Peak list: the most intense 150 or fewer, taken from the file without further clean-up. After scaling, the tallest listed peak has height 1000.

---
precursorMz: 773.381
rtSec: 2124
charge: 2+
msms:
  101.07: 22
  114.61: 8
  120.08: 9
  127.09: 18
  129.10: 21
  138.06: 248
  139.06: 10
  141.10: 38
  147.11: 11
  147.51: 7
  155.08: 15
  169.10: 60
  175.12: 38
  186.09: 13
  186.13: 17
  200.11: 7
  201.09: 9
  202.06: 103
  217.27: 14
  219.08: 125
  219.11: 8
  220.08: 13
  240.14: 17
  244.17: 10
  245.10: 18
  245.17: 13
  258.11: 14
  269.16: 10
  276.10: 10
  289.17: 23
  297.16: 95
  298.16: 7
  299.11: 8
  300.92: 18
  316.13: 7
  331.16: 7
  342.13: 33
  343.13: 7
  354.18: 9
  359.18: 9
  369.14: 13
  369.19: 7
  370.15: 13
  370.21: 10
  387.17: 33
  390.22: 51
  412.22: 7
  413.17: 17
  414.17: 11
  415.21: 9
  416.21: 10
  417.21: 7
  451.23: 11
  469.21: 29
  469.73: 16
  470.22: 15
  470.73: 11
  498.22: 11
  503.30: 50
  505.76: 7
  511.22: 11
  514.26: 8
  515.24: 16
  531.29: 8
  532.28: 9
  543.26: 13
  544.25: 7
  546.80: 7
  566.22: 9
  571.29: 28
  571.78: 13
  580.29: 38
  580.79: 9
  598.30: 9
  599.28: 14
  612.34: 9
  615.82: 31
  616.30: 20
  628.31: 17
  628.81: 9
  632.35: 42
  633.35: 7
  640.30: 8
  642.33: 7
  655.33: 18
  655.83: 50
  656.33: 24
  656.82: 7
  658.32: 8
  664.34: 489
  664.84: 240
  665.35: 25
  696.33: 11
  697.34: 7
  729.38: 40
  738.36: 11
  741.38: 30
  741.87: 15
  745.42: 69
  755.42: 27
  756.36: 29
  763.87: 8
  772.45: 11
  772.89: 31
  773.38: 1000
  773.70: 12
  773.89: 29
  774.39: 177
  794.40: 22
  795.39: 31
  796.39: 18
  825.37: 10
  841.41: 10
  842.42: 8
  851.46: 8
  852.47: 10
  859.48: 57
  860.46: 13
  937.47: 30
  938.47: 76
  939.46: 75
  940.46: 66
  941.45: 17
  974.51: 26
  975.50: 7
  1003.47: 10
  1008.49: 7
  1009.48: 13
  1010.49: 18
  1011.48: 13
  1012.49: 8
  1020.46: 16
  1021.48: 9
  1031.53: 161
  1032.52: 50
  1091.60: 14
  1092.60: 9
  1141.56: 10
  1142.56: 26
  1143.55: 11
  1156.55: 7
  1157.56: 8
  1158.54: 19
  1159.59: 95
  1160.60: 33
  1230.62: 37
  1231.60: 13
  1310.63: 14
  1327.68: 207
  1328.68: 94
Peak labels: 101.07 -> imm. Q; 141.10 -> internal PA-CO; 155.08 -> b2-CH4SO; 169.10 -> internal PA; 175.12 -> y1; 186.09 -> internal QG; 200.11 -> internal AQ; 219.08 -> b2; 220.08 -> b2 13C; 245.10 -> internal M(ox)P; 289.17 -> y2; 297.16 -> internal PAQ; 298.16 -> internal PAQ 13C; 354.18 -> internal PAQG; 359.18 -> a4; 387.17 -> b4; 390.22 -> y3; 451.23 -> b5-CH4SO; 469.21 -> internal PAQGD; 503.30 -> y4; 515.24 -> b5; 571.29 -> y10-H2O 2+; 571.78 -> y10-NH3 2+; 580.29 -> y10 2+; 580.79 -> y10 2+ 13C; 615.82 -> y11 2+; 632.35 -> y5; 633.35 -> y5 13C; 655.33 -> y12-H2O 2+; 655.83 -> y12-NH3 2+; 656.33 -> y12-NH3 2+ 13C; 664.34 -> y12 2+; 664.84 -> y12 2+ 13C; 665.35 -> y12 2+ 13C2; 741.38 -> precursor-CH4SO 2+; 773.38 -> precursor 2+; 773.89 -> precursor 2+ 13C; 859.48 -> y7; 974.51 -> y8; 1031.53 -> y9; 1032.52 -> y9 13C; 1142.56 -> y10-NH3; 1156.55 -> b11; 1157.56 -> b11 13C; 1159.59 -> y10; 1160.60 -> y10 13C; 1230.62 -> y11; 1327.68 -> y12; 1328.68 -> y12 13C
Top hit: AM(ox)PAQGDNLELTNR (confidence 99%)
PTMs: oxidation on M2; Elemental formula: C62H104N20O24S; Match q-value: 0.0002; Taxon: Brochothrix thermosphacta

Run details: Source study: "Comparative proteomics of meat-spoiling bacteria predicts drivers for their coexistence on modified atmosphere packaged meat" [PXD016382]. Proteins were proteolysed with trypsin. Instrument used: Q Exactive HF-X. Fragmentation used: HCD.